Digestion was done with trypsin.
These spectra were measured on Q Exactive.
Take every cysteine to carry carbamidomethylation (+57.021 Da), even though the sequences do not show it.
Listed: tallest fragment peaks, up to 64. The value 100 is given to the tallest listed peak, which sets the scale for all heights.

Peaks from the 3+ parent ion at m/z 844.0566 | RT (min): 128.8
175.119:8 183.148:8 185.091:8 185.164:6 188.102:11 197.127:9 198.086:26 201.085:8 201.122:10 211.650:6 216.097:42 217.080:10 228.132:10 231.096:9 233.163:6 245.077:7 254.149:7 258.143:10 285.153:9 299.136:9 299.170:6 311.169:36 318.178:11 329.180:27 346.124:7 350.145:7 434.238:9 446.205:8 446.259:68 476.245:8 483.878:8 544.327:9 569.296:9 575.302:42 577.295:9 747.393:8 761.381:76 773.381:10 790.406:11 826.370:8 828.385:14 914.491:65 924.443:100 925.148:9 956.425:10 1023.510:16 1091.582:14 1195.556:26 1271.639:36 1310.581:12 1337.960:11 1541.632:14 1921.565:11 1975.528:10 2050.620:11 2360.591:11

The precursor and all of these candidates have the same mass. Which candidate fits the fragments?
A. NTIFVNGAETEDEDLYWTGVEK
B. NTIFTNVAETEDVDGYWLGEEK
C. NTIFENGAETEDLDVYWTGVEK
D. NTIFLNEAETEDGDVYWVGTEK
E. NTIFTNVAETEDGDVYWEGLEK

Choice E (NTIFTNVAETEDGDVYWEGLEK). How many b and y ions does each candidate match? 3 for A, 10 for B, 3 for C, 3 for D and 12 for E.

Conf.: 99%
Ions assigned:
188.102 a2
198.086 b2-H2O
201.085 internal AE
216.097 b2
217.080 internal ED-CO
231.096 internal ET
245.077 internal ED
258.143 y2-H2O
285.153 internal NVA
311.169 b3-H2O
329.180 b3
346.124 internal TED
350.145 internal YW
446.259 y4
476.245 b4
575.302 y5
577.295 b5
761.381 y6
773.381 b7-NH3
790.406 b7
924.443 y7
1023.510 y8
1195.556 y10
1310.581 y11